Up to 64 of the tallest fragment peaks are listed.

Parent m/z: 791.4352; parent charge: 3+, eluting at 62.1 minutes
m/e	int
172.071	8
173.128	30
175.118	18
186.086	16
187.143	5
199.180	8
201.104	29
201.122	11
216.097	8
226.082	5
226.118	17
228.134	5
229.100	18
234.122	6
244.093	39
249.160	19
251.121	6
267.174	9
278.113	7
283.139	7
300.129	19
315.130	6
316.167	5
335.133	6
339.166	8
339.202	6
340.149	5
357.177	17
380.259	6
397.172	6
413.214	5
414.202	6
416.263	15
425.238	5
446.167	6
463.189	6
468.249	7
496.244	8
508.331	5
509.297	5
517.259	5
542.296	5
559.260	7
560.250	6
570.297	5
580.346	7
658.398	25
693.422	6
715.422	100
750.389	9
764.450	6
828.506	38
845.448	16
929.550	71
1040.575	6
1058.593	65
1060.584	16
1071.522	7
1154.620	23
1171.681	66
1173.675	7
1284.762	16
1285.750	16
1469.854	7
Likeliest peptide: VGLNELYNGQILETIGGK(cam)QLR 75%
Annotated peaks: 175.118 -> y1; 416.263 -> y3; 658.398 -> y5; 715.422 -> y6; 828.506 -> y7; 929.550 -> y8; 1058.593 -> y9; 1171.681 -> y10; 1284.762 -> y11; 1469.854 -> y13; 1040.575 -> y9-H2O; 496.244 -> b5-NH3; 1071.522 -> b10-NH3; 172.071 -> NG internal; 186.086 -> GQ internal; 216.097 -> NE-CO internal; 226.082 -> NE-H2O internal; 228.134 -> LN internal; 244.093 -> NE internal; 278.113 -> YN internal; 300.129 -> NGQ internal; 335.133 -> YNG internal; 339.166 -> LNE-H2O internal; 357.177 -> LNE internal; 413.214 -> NGQI internal

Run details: The biological source of the sample is Homo sapiens. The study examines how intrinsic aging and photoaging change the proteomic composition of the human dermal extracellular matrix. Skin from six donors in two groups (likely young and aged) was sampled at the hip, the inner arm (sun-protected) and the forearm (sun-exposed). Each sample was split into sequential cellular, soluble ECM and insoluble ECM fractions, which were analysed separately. Cryo-milled skin was extracted step-wise into a cellular fraction (NaCl/CHAPS), a soluble ECM fraction (chaotrope) and an insoluble ECM fraction (CNBr digest). Each fraction was digested by FASP with trypsin and analysed by nanoLC C18 120-min gradient on an LTQ Orbitrap Velos with top-20 CID. Sample conditions: material: skin, hip. The digesting enzyme was trypsin. Spectra were acquired on LTQ Orbitrap Velos.